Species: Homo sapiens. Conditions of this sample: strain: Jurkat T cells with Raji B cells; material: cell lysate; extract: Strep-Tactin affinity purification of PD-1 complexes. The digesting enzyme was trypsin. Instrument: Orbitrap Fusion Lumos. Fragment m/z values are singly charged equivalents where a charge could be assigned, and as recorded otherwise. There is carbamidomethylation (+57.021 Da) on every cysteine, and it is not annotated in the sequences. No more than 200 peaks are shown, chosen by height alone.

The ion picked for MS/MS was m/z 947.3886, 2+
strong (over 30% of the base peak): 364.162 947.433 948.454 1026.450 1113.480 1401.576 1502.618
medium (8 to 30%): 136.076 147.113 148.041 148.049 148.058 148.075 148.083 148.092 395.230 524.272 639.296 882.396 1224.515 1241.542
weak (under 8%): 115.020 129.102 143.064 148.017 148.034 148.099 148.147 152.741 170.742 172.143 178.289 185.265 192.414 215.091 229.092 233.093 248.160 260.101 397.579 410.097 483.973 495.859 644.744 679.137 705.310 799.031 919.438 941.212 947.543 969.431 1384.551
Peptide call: GGGGYTCQSGSGWDEFTK, secure, 99%
Modifications: only the fixed ones | Molecular formula: C80H112N22O30S | Explained intensity: 48% | Source protein: Desmoplakin (DSP, P15924) | Position in protein: 168-185 | Species: Homo sapiens | Stretches of unproven order: G12-W13
Ion assignments:
m/z 147.113: y1
m/z 248.160: y2
m/z 395.230: y3
m/z 524.272: y4
m/z 639.296: y5
m/z 882.396: y7
m/z 969.431: y8
m/z 1026.450: y9
m/z 1113.480: y10
m/z 1241.542: y11
m/z 1401.576: y12
m/z 1502.618: y13
m/z 229.092: b4
m/z 129.102: y1-H2O
m/z 1224.515: y11-NH3
m/z 1384.551: y12-NH3
m/z 136.076: imm. Y